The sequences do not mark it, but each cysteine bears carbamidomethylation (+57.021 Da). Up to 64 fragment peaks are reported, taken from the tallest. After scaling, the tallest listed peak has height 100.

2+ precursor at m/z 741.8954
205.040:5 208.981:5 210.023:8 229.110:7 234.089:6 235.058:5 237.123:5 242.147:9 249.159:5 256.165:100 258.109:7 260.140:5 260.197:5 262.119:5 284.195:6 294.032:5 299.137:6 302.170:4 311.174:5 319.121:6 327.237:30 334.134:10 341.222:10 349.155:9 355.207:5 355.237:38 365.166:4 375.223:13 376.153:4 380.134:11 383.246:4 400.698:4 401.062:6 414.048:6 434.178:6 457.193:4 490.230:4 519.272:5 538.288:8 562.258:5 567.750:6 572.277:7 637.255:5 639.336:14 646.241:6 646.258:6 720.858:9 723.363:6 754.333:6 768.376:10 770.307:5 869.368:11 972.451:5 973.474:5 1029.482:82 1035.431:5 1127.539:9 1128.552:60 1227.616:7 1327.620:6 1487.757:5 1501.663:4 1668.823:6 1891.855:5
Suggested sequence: AALVVGGFETYDIK
How sure: 99%
Molecular formula: C69H107N15O21
Calculated mass: 1481.7766 Da
Precursor error: -0.2 ppm
Species: Saccharomyces cerevisiae
Measured neutral mass: 1481.776 Da
Stretches of unproven order: A1-L3, G7-F8, I13-K14
Marked peaks:
b3	256.165
y2	260.197
int GGF	262.119
int ALV	284.195
a4	327.237
b4	355.237
y3	375.223
y4	538.288
y5	639.336
y6	768.376
y8	972.451
y9	1029.482
y10	1128.552
y11	1227.616

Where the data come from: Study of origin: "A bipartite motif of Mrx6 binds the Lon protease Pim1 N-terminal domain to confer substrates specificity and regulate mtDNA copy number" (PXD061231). Sample species: Saccharomyces cerevisiae. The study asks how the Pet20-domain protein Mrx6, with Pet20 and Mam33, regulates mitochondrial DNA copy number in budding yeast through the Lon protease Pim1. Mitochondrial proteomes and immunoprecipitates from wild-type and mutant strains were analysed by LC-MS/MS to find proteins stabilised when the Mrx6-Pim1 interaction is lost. Experimental condition: material: mitochondria. Digestion was done with trypsin. Run on impact II. Peaks come from MaxQuant's processed lists, in which most multiply charged fragments are given as 1+.